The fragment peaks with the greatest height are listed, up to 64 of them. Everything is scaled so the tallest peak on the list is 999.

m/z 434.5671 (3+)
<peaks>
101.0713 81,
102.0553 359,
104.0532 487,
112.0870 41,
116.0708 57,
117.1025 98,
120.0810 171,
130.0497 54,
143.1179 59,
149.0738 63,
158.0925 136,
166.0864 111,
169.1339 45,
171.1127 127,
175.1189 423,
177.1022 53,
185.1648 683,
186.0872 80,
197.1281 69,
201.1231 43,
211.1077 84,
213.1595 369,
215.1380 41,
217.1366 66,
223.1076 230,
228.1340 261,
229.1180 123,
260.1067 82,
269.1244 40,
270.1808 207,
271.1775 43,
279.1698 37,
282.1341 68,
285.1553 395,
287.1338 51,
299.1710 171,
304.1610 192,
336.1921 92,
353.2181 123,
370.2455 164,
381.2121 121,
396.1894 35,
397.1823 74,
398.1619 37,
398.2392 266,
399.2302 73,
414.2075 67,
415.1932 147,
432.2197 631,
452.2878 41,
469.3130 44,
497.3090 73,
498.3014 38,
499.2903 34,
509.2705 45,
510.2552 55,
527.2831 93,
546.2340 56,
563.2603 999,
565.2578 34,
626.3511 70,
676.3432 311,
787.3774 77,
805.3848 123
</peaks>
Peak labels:
ion	m/z
y1 +R	175.12
y2 +E	304.16
y3 +Q	432.22
y4 +M	563.26
y4²⁺	282.13
y5 +I	676.34
y6 +E	805.38
y8²⁺ +LV	509.27
b2 +VQ	228.13
b3 +G	285.16
b4 +L	398.24
b5 +V	497.31
b6 +E	626.35
y1-NH3	158.09
y2-NH3	287.13
y3-H2O	414.21
y3-NH3	415.19
y4-NH3	546.23
y6-H2O	787.38
b2-NH3	211.11
b4-NH3	381.21
a4	370.25
a5	469.31
internal-GL-CO	143.12
internal-GL	171.11
internal-LV-CO	185.16
internal-QG	186.09
internal-VE-CO	201.12
internal-LV	213.16
internal-VE	229.12
internal-MQ	260.11
internal-GLV	270.18
internal-QGL	299.17
immonium Q	101.07
immonium E	102.06
immonium M	104.05
immonium R-NH3	112.09
Rank 1: VQGLVEIMQER
Estimated probability: 99%
Competing matches: none
Calculated monoisotopic mass: 1300.6809 Da; Error: -1.1 ppm; Backbone bonds with an ion: 9 of 10; Observed mass: 1300.679 Da

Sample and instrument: The digest was prepared with trypsin. Acquisition: HCD on Q Exactive HF.